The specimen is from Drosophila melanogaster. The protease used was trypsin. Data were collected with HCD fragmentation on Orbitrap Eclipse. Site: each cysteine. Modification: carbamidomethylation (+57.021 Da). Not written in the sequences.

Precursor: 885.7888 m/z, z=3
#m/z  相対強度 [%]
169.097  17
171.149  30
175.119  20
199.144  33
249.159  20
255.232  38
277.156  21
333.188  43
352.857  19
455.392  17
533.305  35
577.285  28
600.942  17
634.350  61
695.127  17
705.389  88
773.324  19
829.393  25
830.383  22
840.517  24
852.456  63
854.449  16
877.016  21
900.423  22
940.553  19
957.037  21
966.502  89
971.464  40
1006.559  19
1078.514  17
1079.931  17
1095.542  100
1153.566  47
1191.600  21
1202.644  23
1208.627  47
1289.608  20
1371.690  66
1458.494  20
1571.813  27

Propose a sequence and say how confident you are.
VVAGGGCVEAALSIYLENFATSLASR
Conf.: near certain, 99%

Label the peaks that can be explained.
175.119: y1
333.188: y3
533.305: y5
634.350: y6
705.389: y7
852.456: y8
966.502: y9
1095.542: y10
1208.627: y11
1371.690: y12
1571.813: y14
199.144: b2
829.393: b9
900.423: b10
971.464: b11
1078.514: y10-17
1191.600: y11-17
1153.566: b13-18
171.149: a2
249.159: int. IY-28
277.156: int. IY

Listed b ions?
b2, b9, b10 and b11.

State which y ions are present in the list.
y1, y3, y5, y6, y7, y8, y9, y10, y11, y12 and y14.

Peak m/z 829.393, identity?
The peak at m/z 829.393 is b9: the first 9 residues (VVAGGGCVE), charge 1+.

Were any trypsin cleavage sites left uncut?
None were missed.